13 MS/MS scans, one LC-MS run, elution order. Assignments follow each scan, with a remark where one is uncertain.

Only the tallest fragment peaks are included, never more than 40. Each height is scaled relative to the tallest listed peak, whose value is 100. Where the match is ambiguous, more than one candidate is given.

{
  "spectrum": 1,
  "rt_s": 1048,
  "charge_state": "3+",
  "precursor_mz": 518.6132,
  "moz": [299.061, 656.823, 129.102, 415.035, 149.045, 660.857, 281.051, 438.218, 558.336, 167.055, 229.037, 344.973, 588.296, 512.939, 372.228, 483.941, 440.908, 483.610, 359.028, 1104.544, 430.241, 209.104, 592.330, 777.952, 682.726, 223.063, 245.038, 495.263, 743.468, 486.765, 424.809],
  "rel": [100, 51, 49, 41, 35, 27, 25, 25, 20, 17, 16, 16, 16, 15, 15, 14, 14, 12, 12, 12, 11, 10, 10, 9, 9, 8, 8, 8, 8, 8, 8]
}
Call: KIHADMDGKKTPRG
Probability correct: 99%
Mass error: +2.2 ppm
Residues whose order the peaks leave open: K1-I2, M6-D7, G8-K9, T11-G14
Annotated peaks: 372.228 is y7++, 430.241 is y4, 438.218 is y12+++, 495.263 is y9++, 512.939 is p-NH3+++, 558.336 is y5, 588.296 is y11++, 656.823 is y12++, 1104.544 is y10

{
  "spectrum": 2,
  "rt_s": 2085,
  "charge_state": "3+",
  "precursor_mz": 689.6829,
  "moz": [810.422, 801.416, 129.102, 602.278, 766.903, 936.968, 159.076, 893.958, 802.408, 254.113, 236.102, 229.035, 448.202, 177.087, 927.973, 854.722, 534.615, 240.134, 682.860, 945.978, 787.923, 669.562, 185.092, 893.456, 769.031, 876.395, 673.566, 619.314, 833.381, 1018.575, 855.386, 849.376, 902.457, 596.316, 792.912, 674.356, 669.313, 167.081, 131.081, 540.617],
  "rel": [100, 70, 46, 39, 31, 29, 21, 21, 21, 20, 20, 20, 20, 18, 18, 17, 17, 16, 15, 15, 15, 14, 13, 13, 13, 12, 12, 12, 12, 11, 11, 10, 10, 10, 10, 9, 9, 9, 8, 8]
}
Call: KETQDPLKLHSSPASPSSAS
Probability correct: 90%
Mass error: -0.6 ppm
Residues whose order the peaks leave open: K1-D5, P6-S12, P13-A14, P16-S17, A19-S20
Annotated peaks: 159.076 is y2-H2O, 167.081 is internal-SP-H2O, 177.087 is y2, 185.092 is internal-SP, 240.134 is b2-H2O, 448.202 is y5, 602.278 is b5, 619.314 is y13-H2O++, 674.356 is b12-NH3++, 682.860 is b12++, 766.903 is b14++, 801.416 is b15-H2O++, 810.422 is b15++, 893.456 is b17-H2O++, 893.958 is b17-NH3++, 902.457 is b17++, 936.968 is b18-H2O++, 945.978 is b18++

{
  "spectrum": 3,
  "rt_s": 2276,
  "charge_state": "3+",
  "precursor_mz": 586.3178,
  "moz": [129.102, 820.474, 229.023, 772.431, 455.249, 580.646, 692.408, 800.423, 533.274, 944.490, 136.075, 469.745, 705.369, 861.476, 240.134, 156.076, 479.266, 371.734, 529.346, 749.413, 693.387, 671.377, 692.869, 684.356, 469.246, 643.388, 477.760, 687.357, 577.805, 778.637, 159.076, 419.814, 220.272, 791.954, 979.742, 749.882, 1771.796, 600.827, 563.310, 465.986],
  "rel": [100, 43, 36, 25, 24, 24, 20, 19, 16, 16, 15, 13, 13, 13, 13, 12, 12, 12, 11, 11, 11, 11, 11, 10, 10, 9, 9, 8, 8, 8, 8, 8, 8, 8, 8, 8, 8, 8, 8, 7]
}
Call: KRDAESIHQYLLQR
Probability correct: 90%
Mass error: -3.7 ppm
Residues whose order the peaks leave open: K1-I7, L11-R14
Annotated peaks: 136.075 is imm Y, 469.246 is b8++, 479.266 is y7++, 529.346 is y4, 533.274 is b9++, 580.646 is p-NH3+++, 692.408 is y5, 772.431 is a7, 800.423 is b7, 820.474 is y6

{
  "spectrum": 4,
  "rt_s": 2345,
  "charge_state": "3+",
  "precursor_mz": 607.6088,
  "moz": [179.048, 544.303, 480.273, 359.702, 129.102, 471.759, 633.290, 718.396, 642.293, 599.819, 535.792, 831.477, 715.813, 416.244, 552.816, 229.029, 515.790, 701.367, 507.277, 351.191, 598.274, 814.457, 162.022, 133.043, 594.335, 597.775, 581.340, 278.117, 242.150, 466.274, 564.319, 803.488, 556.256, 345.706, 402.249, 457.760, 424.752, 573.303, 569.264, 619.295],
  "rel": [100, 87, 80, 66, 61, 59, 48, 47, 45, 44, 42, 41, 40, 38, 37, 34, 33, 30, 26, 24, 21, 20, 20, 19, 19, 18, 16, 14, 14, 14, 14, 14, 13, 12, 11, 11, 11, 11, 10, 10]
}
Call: KSSEHINEGETAM[Oxidation]LVC[Carbamidomethyl]
Probability correct: 90%
Mass error: -1.9 ppm
Residues whose order the peaks leave open: K1-H5, I6-E10, T11-A12
Annotated peaks: 133.043 is imm C(cam), 179.048 is y1, 278.117 is y2, 556.256 is b10++, 569.264 is b5, 597.775 is b11-H2O++, 598.274 is b11-H2O++ isotope, 633.290 is b12-H2O++, 642.293 is b12++, 715.813 is b13++

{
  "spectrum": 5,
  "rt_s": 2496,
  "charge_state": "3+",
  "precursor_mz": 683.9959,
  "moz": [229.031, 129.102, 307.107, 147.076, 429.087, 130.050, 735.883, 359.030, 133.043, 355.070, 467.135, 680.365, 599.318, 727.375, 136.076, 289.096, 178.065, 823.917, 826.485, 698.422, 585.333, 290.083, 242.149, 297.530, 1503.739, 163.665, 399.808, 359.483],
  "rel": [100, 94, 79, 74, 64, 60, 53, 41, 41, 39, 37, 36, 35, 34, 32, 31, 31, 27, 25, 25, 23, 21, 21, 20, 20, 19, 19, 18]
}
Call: KNKDVLQAETSQQLC[Carbamidomethyl]C[Carbamidomethyl]Q
Probability correct: 90%
Mass error: +1.9 ppm
Residues whose order the peaks leave open: K1-V5, A8-Q13
Annotated peaks: 130.050 is y1-NH3, 133.043 is imm C(cam), 147.076 is y1, 242.149 is internal-LQ, 289.096 is y2-H2O, 290.083 is y2-NH3, 307.107 is y2, 467.135 is y3, 585.333 is b5, 599.318 is b11-NH3++, 698.422 is b6, 727.375 is b13-NH3++, 735.883 is b13++, 826.485 is b7

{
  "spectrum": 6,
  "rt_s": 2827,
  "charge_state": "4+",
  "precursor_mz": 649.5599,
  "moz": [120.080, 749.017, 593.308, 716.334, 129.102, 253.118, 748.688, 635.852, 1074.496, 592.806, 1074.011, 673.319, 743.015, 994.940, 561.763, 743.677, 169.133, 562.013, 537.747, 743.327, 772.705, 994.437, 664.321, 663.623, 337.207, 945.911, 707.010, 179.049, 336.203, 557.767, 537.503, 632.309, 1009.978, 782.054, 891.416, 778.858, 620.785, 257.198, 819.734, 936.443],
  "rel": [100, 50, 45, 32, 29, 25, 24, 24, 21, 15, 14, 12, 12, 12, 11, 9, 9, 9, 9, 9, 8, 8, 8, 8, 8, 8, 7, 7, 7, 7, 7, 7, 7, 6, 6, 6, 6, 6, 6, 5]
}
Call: KKHEDESEAWLHRQNEEPVFS
Probability correct: 90%
Mass error: -1.7 ppm
Residues whose order the peaks leave open: H3-W10, L11-E16, F20-S21
Annotated peaks: 120.080 is imm F, 129.102 is b2++, 253.118 is y2, 257.198 is b2, 620.785 is b10++, 673.319 is b16+++, 716.334 is b17+++, 748.688 is b18+++, 749.017 is b18+++ isotope, 936.443 is b15-NH3++, 1074.011 is b17++

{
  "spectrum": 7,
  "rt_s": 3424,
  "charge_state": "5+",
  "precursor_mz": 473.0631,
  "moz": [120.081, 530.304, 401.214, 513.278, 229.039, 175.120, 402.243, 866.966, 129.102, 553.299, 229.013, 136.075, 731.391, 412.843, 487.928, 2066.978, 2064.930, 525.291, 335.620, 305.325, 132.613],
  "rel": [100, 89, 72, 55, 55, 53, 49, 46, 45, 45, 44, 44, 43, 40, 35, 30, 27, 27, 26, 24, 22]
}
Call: KKLLVGSEDYGRDLTGVQNLR
Probability correct: 90%
Mass error: -0.9 ppm
Residues whose order the peaks leave open: L3-D13, L14-G16, N19-L20
Annotated peaks: 129.102 is b2++, 136.075 is imm Y, 175.120 is y1, 402.243 is y3, 487.928 is b13+++, 513.278 is y4-NH3, 530.304 is y4, 731.391 is b13++, 866.966 is b16++

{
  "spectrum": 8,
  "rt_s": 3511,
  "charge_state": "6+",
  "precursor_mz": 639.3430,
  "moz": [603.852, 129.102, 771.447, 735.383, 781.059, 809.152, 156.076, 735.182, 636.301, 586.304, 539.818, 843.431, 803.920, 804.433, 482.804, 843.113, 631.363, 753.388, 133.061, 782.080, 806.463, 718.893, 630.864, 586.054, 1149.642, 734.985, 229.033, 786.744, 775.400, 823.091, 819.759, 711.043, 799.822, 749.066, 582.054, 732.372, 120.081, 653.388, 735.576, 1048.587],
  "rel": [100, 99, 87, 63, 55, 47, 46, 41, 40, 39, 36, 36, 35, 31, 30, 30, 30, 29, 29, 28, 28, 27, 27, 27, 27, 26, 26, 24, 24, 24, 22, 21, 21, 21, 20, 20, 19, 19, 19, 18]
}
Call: KPRTVATPLNQVANPNSAIFGGARPREEVVQKEQE
Probability correct: 60%
Annotated peaks: 120.081 is imm F, 482.804 is b9++, 539.818 is b10++, 603.852 is b11++, 653.388 is b12++, 781.059 is y21+++

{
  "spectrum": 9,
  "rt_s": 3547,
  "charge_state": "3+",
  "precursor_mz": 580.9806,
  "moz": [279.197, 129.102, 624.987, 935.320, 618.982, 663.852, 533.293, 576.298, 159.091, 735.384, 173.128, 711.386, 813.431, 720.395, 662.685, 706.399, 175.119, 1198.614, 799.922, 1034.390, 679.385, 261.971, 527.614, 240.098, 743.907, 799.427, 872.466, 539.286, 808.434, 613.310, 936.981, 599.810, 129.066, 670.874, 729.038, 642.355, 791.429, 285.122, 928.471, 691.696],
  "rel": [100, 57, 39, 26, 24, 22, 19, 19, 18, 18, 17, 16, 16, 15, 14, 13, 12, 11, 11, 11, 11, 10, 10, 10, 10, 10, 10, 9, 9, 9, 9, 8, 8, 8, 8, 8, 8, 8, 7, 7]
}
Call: KGEIEQERIDKIWP
Probability correct: 90%
Mass error: -0.4 ppm
Residues whose order the peaks leave open: K1-D10
Annotated peaks: 159.091 is imm W, 533.293 is b9-H2O++, 539.286 is b5-H2O, 599.810 is b10++, 663.852 is b11++, 711.386 is b12-H2O++, 720.395 is b12++, 813.431 is b13++, 1198.614 is b10

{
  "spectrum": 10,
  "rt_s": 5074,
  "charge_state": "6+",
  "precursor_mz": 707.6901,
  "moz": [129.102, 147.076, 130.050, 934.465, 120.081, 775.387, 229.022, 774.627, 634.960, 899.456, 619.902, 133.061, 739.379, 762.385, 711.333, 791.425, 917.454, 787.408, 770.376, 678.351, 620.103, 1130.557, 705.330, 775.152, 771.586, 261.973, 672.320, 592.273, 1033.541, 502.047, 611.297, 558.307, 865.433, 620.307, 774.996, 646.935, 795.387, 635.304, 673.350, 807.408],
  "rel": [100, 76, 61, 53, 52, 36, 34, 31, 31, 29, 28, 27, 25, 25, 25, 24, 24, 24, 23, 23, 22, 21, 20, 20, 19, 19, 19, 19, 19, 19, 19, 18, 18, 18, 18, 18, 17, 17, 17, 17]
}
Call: KAC[Carbamidomethyl]VVHGSDLKDM[Oxidation]TSEQLDEILKNHTEIVFARTSPQQ
Probability correct: 60%
Annotated peaks: 120.081 is imm F, 130.050 is y1-NH3, 147.076 is y1, 558.307 is b5, 592.273 is b16+++, 634.960 is b17+++, 770.376 is y7-NH3, 787.408 is y7, 917.454 is y8-NH3, 934.465 is y8, 1033.541 is y9

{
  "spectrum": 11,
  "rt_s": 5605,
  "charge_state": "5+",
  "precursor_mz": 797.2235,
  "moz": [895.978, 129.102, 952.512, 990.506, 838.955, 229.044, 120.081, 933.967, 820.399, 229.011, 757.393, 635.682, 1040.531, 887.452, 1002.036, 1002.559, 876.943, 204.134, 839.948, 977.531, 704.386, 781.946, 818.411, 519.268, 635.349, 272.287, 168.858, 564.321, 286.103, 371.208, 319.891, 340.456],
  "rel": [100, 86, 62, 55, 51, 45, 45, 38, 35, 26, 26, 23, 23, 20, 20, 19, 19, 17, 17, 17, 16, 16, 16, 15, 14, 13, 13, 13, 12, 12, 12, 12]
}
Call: KTIATSQNRIYLTADNLVLNLQDESFTRGSDSLIKG
Probability correct: 60%
Annotated peaks: 120.081 is imm F, 204.134 is y2, 635.349 is b17+++, 635.682 is b17+++ isotope, 820.399 is y15++, 838.955 is b15++, 876.943 is y16++, 887.452 is b16-NH3++, 895.978 is b16++, 933.967 is y17++, 952.512 is b17++, 990.506 is y18++, 1002.036 is b18++

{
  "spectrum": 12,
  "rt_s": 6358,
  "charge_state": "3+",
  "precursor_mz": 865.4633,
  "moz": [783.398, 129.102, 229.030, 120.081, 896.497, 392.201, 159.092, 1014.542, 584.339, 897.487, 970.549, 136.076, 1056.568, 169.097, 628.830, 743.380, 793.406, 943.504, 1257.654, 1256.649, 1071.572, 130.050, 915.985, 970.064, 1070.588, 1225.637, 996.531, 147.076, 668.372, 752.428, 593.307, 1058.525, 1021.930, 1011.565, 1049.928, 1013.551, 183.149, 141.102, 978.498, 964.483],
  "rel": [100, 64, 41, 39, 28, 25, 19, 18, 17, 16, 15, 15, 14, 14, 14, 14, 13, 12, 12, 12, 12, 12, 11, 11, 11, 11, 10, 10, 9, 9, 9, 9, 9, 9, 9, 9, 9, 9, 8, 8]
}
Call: KEGNASGVSLLEALDTILPPTRPTD
Probability correct: 90%
Mass error: +3.1 ppm
Residues whose order the peaks leave open: K1-V8, S9-L11, D15-T16, P19-D25
Annotated peaks: 392.201 is y7++, 593.307 is b12++, 628.830 is b13++, 743.380 is b8, 783.398 is y7, 793.406 is b16++, 896.497 is y8, 897.487 is b18-H2O++, 1056.568 is b11, 1225.637 is y11, 1256.649 is b13, 1257.654 is b13 isotope

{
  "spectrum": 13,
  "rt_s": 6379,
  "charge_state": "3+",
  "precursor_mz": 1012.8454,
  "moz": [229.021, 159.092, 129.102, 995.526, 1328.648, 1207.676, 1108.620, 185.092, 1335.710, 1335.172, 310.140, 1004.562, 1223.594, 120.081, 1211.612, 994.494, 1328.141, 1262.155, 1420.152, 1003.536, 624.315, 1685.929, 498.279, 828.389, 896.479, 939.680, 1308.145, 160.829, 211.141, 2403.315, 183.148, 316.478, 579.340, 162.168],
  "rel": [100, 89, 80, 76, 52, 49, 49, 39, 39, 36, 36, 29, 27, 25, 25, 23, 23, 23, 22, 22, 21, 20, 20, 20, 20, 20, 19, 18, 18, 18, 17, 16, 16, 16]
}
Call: KLAPEVLEDLVQNTEFSEQELKQWY
Probability correct: 90%
Mass error: +0.5 ppm
Residues whose order the peaks leave open: K1-D9, Q12-E18, Q19-L21, K22-Q23, W24-Y25
Annotated peaks: 120.081 is imm F, 159.092 is imm W, 498.279 is b9++, 624.315 is y4, 994.494 is y7, 995.526 is b9, 1108.620 is b10, 1207.676 is b11, 1262.155 is b22-H2O++, 1335.172 is b23++

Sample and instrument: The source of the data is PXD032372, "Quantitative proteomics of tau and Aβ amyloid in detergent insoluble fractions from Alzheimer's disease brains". Source organism: Homo sapiens. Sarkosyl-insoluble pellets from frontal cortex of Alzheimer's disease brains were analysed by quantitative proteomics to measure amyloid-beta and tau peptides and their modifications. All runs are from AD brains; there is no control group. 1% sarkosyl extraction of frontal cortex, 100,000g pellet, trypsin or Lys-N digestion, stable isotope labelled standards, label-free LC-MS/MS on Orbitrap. The sample: material: frontal cortex; clinical group: Alzheimer's disease. Cleavage enzyme: Lys-N. Instrument: Orbitrap Eclipse, HCD.